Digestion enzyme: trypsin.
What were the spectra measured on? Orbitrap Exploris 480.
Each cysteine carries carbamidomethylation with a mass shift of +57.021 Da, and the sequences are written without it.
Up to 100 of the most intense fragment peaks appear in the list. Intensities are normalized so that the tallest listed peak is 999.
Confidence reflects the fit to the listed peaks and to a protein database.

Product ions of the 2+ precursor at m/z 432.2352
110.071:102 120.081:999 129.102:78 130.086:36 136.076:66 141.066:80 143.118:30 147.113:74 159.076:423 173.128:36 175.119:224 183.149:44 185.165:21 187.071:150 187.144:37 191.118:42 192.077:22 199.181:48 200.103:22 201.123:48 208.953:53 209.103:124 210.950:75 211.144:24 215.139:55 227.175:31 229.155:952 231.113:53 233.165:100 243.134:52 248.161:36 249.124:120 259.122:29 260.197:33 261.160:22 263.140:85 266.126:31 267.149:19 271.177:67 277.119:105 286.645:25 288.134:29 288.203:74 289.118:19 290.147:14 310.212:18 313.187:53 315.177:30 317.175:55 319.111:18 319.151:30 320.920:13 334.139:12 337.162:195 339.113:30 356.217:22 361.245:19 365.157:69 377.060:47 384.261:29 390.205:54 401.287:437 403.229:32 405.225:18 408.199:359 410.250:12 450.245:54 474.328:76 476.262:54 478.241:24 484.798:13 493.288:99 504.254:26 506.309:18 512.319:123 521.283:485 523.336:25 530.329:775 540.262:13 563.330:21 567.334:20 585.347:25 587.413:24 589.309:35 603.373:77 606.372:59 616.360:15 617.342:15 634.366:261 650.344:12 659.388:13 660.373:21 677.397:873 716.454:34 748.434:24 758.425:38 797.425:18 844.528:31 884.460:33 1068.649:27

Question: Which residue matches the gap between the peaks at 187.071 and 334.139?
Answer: With a residue mass of 147.068, phenylalanine (F) matches the gap of 147.068.

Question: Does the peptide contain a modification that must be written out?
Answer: Nope.

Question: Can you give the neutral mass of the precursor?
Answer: The neutral mass is 862.456 Da, from (m/z − 1.00728) × 2.

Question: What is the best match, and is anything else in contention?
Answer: {"DAFELIR": "99%"}

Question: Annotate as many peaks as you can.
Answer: 120.081 F immonium, 677.397 y5, 530.329 y4, 401.287 y3, 159.076 a2, 175.119 y1, 187.071 b2, 512.319 y4-H2O, 249.124 FE-CO internal, 277.119 FE internal, 288.203 y2, 271.177 y2-NH3, 215.139 EL-CO internal, 390.205 FEL internal, 243.134 EL internal, 199.181 LI-CO internal, 227.175 LI internal, 384.261 y3-NH3, 748.434 y6, 356.217 ELI internal, 660.373 y5-NH3, 659.388 y5-H2O, 334.139 b3

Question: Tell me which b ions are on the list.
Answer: b2 and b3.

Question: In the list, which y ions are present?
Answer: y1, y2, y3, y4, y5 and y6.

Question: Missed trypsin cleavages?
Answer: There are none.

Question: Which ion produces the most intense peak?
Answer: m/z: 120.081 | Ion: F immonium | Description: the immonium ion of phenylalanine